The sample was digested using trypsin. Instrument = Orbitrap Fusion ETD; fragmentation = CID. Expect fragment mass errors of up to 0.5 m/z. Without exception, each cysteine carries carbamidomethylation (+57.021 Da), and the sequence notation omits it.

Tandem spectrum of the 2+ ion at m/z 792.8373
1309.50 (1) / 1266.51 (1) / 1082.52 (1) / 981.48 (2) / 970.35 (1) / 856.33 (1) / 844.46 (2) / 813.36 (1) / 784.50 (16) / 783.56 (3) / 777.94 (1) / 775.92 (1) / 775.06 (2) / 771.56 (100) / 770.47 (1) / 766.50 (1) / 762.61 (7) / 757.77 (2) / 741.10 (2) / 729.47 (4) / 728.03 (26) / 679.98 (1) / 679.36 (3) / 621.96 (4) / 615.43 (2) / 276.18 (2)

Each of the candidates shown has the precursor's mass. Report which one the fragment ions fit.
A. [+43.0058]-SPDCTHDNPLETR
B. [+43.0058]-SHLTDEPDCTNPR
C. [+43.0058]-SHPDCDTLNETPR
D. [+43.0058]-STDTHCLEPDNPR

A, which is [+43.0058]-SPDCTHDNPLETR.

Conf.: 0.85
Annotation:
276.18 → y2
615.43 → y5
729.47 → y6
844.46 → y7
981.48 → y8
621.96 → y10++
679.36 → y11++
728.03 → y12++
856.33 → b7
970.35 → b8
1309.50 → b11